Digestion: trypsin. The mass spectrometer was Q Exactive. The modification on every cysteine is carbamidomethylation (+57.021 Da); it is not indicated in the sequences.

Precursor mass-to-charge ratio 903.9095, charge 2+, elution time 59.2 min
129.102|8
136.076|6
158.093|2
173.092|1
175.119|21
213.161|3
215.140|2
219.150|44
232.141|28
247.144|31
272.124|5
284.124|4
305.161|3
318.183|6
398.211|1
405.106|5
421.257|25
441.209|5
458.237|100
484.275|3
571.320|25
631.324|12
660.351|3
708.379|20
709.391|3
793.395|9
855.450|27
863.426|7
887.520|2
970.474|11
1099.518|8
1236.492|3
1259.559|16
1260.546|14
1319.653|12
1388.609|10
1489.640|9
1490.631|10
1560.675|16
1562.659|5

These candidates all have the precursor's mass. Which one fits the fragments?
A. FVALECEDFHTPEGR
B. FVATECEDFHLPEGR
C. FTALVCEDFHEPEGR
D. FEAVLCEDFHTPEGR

Final answer: B, FVATECEDFHLPEGR. Matched b and y ions per candidate: 7 for A, 14 for B, 3 for C and 3 for D.

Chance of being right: 99%
Ions assigned: 175.119 -> y1 +R | 232.141 -> y2 +G | 458.237 -> y4 +PE | 571.320 -> y5 +L | 708.379 -> y6 +H | 855.450 -> y7 +F | 970.474 -> y8 +D | 1099.518 -> y9 +E | 1259.559 -> y10 +C | 1489.640 -> y12 +TE | 1560.675 -> y13 +A | 247.144 -> b2 +FV | 318.183 -> b3 +A | 1236.492 -> b10 | 158.093 -> y1-NH3 | 441.209 -> y4-NH3 | 219.150 -> a2 | 173.092 -> int(AT) | 284.124 -> int(PEG) | 405.106 -> int(CED) | 1490.631 -> y12 M+1